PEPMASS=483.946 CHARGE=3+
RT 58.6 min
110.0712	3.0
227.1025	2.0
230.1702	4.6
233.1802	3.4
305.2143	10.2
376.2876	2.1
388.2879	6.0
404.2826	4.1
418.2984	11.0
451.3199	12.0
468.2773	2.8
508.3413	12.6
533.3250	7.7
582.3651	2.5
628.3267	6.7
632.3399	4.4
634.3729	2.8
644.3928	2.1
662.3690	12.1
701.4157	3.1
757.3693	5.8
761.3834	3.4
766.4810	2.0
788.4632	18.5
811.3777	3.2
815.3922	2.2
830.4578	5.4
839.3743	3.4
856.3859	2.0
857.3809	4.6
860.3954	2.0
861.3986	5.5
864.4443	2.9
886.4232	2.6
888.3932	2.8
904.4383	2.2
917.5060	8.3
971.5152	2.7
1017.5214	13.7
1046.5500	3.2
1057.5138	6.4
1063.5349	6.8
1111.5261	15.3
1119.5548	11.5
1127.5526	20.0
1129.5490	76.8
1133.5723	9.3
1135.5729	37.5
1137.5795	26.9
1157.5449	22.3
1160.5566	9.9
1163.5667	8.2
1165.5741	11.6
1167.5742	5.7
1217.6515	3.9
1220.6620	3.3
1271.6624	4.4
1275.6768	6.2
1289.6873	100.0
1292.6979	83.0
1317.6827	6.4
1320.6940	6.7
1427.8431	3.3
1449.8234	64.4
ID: [TMTpro]-VEEMAIK[TMTpro] with a sodium ion in place of a proton (+21.982 Da) (unlocalised) (40%); another sequence or form (60%)
Fragment assignments:
305.21,whole tag
376.29,a_1
404.28,b_1
451.32,y_1
533.33,b_2
766.48,y_4
815.39,b_4
886.42,b_5
917.51,y_5
1046.55,y_6
1449.82,parent

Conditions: Material from Rattus norvegicus was analysed. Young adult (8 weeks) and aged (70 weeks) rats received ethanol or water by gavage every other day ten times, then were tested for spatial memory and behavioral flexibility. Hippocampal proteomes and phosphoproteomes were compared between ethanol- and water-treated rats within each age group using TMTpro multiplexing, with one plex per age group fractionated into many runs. Recorded for this sample: material: hippocampus; time: aged (70 weeks old at start); tmt mix: ethanol gavage and water gavage rats; fraction: 1. Peptides were produced with trypsin as the protease. Instrument = Q Exactive HF.